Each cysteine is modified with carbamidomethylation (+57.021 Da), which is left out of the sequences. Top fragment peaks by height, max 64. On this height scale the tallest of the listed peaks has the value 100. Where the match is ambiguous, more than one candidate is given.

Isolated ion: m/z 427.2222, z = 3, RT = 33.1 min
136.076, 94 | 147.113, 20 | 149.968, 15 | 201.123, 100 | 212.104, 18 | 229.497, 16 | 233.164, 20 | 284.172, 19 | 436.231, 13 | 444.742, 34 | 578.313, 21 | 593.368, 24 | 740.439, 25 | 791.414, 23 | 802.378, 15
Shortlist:
  DLYPNVFFHK | 99%
Modified residues: none
Explained intensity: 75%
Bond coverage: 5 of 9
Neutral mass: 1278.645 Da
Stretches of unproven order: D1-Y3, N5-V6
Fragment assignments:
| m/z | ion |
|---|---|
| 147.113 | y1 |
| 284.172 | y2 |
| 578.313 | y4 |
| 791.414 | y6 |
| 444.742 | y7^2 |
| 436.231 | y7-17^2 |
| 201.123 | a2 |
| 212.104 | PN internal |
| 136.076 | imm(Y) |

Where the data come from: Sample conditions: organism: Plasmodium falciparum; strain: NF54; extract: streptavidin pull-down of biotinylated proteins; method: nanoLC-MS/MS Orbitrap Exploris 480 DDA positive mode. For digestion, trypsin was used. Peptide fragmentation: HCD.